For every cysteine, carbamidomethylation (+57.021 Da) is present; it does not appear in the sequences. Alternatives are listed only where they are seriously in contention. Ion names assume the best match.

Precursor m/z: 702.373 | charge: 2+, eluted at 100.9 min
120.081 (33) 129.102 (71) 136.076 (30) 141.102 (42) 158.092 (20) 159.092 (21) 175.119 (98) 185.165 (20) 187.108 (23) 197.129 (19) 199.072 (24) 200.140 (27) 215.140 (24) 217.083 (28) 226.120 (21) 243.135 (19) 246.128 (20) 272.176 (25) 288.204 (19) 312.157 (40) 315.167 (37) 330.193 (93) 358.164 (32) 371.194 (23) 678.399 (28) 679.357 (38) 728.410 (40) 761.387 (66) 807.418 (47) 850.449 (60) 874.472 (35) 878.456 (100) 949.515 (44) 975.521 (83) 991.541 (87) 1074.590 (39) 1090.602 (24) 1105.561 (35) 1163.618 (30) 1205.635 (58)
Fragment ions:
y1 +R	175.119
y2 +L	288.204
y6	761.387
y7 +L	874.472
y8 +T	975.521
y9 +V	1074.590
b2 +ES	217.083
y1-NH3	158.092
b2-H2O	199.072
b3-H2O	312.157
QEL internal	371.194
Hits:
1. ESIVTLSEQELR, confident, 99%
Chemical formula: C59H102N16O23
Theoretical neutral mass: 1402.7304 Da
Intensity explained: 29%
Protein match: Phenolphthiocerol/phthiocerol polyketide synthase subunit E (ppsE, P9WQE1)
Position in protein: 35-46
Taxon: Mycobacterium tuberculosis
Observed mass: 1402.731 Da
Order not shown by the fragments: E1-S2, S7-E10
Probable co-eluting peptide: AKDVLAQYAAQAR (2+), giving b2 200.140, b3 315.167, y6 679.357, y7 807.418, y8 878.456, y9 991.541, y11 1205.635

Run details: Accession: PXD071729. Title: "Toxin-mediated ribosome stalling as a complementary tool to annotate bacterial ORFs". Organism of origin: Mycobacterium tuberculosis H37Rv. Proteins were subjected to digestion with trypsin. MS instrument: Orbitrap Eclipse.